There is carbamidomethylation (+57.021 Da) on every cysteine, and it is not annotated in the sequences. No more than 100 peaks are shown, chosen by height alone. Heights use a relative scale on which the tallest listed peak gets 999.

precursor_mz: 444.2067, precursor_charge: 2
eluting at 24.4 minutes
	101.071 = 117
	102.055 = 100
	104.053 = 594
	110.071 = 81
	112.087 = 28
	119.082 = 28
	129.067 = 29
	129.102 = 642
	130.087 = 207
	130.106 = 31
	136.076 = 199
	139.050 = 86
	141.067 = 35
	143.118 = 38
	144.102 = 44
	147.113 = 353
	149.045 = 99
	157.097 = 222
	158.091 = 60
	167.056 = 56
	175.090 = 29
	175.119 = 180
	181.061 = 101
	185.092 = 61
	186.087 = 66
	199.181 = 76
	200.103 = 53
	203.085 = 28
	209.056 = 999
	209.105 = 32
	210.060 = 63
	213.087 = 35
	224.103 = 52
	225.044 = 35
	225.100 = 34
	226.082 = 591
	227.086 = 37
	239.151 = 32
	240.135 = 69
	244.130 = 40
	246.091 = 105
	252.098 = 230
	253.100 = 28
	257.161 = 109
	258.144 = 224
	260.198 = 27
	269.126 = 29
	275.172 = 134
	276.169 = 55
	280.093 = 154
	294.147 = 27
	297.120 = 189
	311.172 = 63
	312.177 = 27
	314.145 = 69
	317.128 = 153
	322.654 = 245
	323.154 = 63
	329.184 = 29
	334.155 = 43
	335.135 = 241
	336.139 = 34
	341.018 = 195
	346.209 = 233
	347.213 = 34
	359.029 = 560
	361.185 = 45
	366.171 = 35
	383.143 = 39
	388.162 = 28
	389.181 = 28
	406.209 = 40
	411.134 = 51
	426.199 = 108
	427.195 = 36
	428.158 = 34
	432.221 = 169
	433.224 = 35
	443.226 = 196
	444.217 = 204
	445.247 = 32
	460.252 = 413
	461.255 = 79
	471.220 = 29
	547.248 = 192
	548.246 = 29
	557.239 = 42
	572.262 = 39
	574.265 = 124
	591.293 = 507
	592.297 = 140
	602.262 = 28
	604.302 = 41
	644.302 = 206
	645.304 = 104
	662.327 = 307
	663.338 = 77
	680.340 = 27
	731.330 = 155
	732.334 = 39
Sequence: [-17.0265]-QNAMNAQK
Reliability: firm
Competing matches: nothing close
Modifications: cyclisation to pyroglutamate on the N-terminus; Molecular formula: C35H58N12O13S; Theoretical neutral mass: 886.3967 Da; Mass error: +2.4 ppm; Share of listed intensity explained: 55%; Precursor neutral mass: 886.399 Da
Ions assigned: [(209.056, "b2-NH3"), (129.102, "y1-H2O"), (104.053, "imm M"), (226.082, "b2"), (591.293, "y5"), (460.252, "y4"), (147.113, "y1"), (662.327, "y6"), (346.209, "y3"), (258.144, "y2-NH3"), (130.087, "y1-NH3"), (297.120, "b3"), (280.093, "b3-NH3"), (317.128, "int NAM"), (592.297, "y5 13C"), (275.172, "y2"), (574.265, "y5-NH3"), (101.071, "imm Q"), (257.161, "y2-H2O"), (246.091, "int MN"), (461.255, "y4 13C"), (314.145, "int NAQ"), (186.087, "int NA"), (210.060, "b2-NH3 13C"), (158.091, "int NA-CO"), (200.103, "int AQ"), (411.134, "b4-NH3"), (227.086, "b2 13C"), (428.158, "b4"), (347.213, "y3 13C"), (130.106, "y1-H2O 13C"), (175.090, "int AM-CO"), (269.126, "a3"), (329.184, "y3-NH3"), (203.085, "int AM")]

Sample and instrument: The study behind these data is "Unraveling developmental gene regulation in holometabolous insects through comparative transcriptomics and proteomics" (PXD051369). Sample origin: Bombyx mori. Proteolysis: trypsin. Instrument and fragmentation method: Orbitrap Exploris 480, HCD.